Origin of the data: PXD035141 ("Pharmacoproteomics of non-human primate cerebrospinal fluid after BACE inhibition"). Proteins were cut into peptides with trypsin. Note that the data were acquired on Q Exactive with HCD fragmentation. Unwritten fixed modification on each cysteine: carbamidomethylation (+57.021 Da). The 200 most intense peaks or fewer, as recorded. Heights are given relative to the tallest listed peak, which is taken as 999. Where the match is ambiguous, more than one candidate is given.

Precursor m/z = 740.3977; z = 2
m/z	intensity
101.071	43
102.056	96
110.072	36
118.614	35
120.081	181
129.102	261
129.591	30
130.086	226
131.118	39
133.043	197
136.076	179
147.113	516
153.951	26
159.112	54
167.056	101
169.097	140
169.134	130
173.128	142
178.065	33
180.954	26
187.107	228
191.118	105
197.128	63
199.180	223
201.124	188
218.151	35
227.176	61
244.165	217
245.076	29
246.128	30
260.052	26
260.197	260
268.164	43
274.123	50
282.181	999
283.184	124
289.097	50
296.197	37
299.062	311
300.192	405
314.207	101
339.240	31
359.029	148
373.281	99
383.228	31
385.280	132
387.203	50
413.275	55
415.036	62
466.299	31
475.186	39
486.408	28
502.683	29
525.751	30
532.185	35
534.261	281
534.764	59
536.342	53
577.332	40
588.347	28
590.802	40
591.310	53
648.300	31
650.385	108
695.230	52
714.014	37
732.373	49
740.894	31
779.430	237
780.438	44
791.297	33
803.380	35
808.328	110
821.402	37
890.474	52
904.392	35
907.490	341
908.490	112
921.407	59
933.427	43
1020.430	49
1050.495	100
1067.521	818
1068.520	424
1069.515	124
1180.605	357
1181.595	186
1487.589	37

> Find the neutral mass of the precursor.
By the relation M = (m/z − 1.00728) × 2, M is 1478.781 Da.

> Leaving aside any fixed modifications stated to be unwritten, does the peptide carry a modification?
No, none to report.

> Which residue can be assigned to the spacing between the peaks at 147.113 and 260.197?
It works out to 113.084, which fits leucine or isoleucine (L/I) (residue mass 113.084).

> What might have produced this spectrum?
VSLLCQENYLIK (0.99)

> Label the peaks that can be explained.
147.113 (y(1)) | 260.197 (y(2)) | 373.281 (y(3)) | 536.342 (y(4)) | 650.385 (y(5)) | 779.430 (y(6)) | 907.490 (y(7)) | 1067.521 (y(8)) | 534.261 (y(8)^2) | 1180.605 (y(9)) | 590.802 (y(9)^2) | 187.107 (b(2)) | 300.192 (b(3)) | 413.275 (b(4)) | 129.102 (y(1)-H2O) | 130.086 (y(1)-NH3) | 1050.495 (y(8)-NH3) | 525.751 (y(8)-NH3^2) | 169.097 (b(2)-H2O) | 282.181 (b(3)-H2O) | 159.112 (a(2)) | 385.280 (a(4)) | 173.128 (internal SL-CO) | 199.180 (internal LL-CO) | 201.124 (internal SL) | 227.176 (internal LL) | 246.128 (internal LC-CO) | 274.123 (internal LC) | 289.097 (internal CQ) | 296.197 (internal SLL-H2O) | 314.207 (internal SLL) | 387.203 (internal LLC) | 532.185 (internal CQEN) | 101.071 (imm Q) | 102.056 (imm E) | 133.043 (imm C(cam)) | 136.076 (imm Y) | 283.184 (b(3)-H2O 13C) | 534.764 (y(8)^2 13C) | 780.438 (y(6) 13C) | 908.490 (y(7) 13C) | 1068.520 (y(8) 13C) | 1069.515 (y(8) 13C2)

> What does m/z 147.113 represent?
The peak at m/z 147.113 is the ion y(1), which here means the last residue (K), charge 1+.

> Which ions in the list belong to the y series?
y1, y2, y3, y4, y5, y6, y7, y8 and y9.

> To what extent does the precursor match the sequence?
The deviation from the calculated m/z of 740.3974 is +0.4 ppm.

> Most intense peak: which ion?
The ion observed at m/z 282.181 is b(3)-H2O. It represents the first 3 residues (VSL), charge 1+ after loss of water.